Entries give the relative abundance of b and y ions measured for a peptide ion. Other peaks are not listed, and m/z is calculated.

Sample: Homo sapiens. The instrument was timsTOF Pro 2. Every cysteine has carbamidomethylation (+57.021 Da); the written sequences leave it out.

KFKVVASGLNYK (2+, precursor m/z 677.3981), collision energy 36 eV
(276.17 0.81) [b2+]
(310.18 0.83) [y2+]
(404.27 0.63) [b3+]
(424.22 1.00) [y3+]
(503.33 0.60) [b4+]
(537.30 0.41) [y4+]
(594.32 0.60) [y5+]
(602.40 0.59) [b5+]
(673.44 0.22) [b6+]
(752.39 0.43) [y7+]
(817.49 0.25) [b8+]
(950.53 0.32) [y9+]
(1044.62 0.56) [b10+]
(1225.69 0.62) [y11+]

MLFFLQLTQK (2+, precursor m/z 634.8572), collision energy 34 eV
(617.36 0.59) [y5+]
(730.45 0.83) [y6+]
(877.51 1.00) [y7+]
(1024.58 0.69) [y8+]
(1122.60 0.95) [b9+]
(1137.67 0.52) [y9+]

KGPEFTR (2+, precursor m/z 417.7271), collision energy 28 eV
(276.17 0.03) [y2+]
(412.22 0.03) [b4+]
(423.24 0.07) [y3+]
(552.28 0.09) [y4+]
(649.33 0.23) [y5+]
(660.34 0.05) [b6+]
(706.35 1.00) [y6+]

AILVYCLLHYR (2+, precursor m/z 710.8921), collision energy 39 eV
(298.21 1.00) [b3+]
(475.24 0.26) [y3+]
(588.33 0.10) [y4+]
(701.41 0.36) [y5+]
(833.46 0.32) [b7+]
(861.44 0.31) [y6+]
(946.54 0.25) [b8+]
(1024.50 0.53) [y7+]
(1123.57 0.26) [y8+]
(1236.66 0.45) [y9+]

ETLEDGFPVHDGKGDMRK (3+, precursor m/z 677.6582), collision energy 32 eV
(522.26 0.47) [y9++]
(588.25 0.26) [b5+]
(620.32 0.60) [y11++]
(693.85 0.54) [y12++]
(722.36 0.94) [y13++]
(734.40 0.42) [y6+]
(779.88 1.00) [y14++]
(791.42 0.16) [y7+]
(844.40 0.78) [y15++]
(900.94 0.43) [y16++]
(906.45 0.36) [y8+]

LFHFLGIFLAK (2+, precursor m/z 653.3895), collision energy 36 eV
(261.16 0.66) [b2+]
(398.22 0.85) [b3+]
(478.30 0.43) [y4+]
(545.29 0.31) [b4+]
(591.39 0.37) [y5+]
(648.41 0.81) [y6+]
(658.37 0.28) [b5+]
(715.39 0.44) [b6+]
(761.49 1.00) [y7+]
(828.48 0.39) [b7+]
(908.56 0.31) [y8+]
(975.55 0.54) [b8+]
(1045.62 0.28) [y9+]
(1088.63 0.75) [b9+]
(1159.67 0.35) [b10+]